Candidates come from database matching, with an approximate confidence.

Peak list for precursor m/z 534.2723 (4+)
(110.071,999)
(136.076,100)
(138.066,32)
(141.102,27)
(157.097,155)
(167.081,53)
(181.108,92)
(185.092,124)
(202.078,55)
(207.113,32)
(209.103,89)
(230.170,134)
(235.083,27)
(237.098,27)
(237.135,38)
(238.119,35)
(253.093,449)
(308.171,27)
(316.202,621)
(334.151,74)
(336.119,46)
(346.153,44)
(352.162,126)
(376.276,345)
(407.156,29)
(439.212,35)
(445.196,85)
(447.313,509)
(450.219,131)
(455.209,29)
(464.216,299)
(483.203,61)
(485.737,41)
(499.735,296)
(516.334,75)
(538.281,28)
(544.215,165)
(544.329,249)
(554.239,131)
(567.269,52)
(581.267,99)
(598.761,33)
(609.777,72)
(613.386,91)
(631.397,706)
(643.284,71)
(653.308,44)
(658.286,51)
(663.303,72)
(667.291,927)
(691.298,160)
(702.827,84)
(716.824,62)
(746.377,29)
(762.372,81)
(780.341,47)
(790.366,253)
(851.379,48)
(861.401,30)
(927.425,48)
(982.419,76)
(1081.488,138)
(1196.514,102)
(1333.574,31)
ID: HDVMAHVHAYGDVAPSAK(tmt) (0.99)
Modifications: a TMT 6/10/11-plex tag on K18
Theoretical neutral mass: 2133.0628 Da
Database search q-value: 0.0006
Precursor neutral mass: 2133.060 Da
Fragment annotation: imm(H) at 110.071, imm(Y) at 136.076, int(PS-CO) at 157.097, int(PS-H2O) at 167.081, int(AH-CO) at 181.108, int(PS) at 185.092, int(AH) at 209.103, intact tag at 230.170, b2-H2O at 235.083, int(HV) at 237.135, b2 at 253.093, int(AHV) at 308.171, y4^2+ at 316.202, b3-H2O at 334.151, int(YGD) at 336.119, b6^2+ at 346.153, b3 at 352.162, y1 at 376.276, int(AYGD) at 407.156, int(VMAH) at 439.212, b12^3+ at 445.196, y2 at 447.313, b8-H2O^2+ at 455.209, b8^2+ at 464.216, b4 at 483.203, b9^2+ at 499.735, y3-H2O at 516.334, b5 at 554.239, b10^2+ at 581.267, b11^2+ at 609.777, y4-H2O at 613.386, y4 at 631.397, b12-H2O^2+ at 658.286, a6 at 663.303, b12^2+ at 667.291, b6 at 691.298, b13^2+ at 716.824, a7 at 762.372, b7 at 790.366, b8 at 927.425, b12 at 1333.574

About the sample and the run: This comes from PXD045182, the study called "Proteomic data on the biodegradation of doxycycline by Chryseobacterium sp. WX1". This sample is of Chryseobacterium sp. P567 origin. Recorded for this sample: strain: WX1; material: cells; time: 24 h; medium: doxycycline degradation medium. Enzyme used for proteolysis: trypsin. Instrument used: Orbitrap Exploris 480. Fragmentation used: HCD.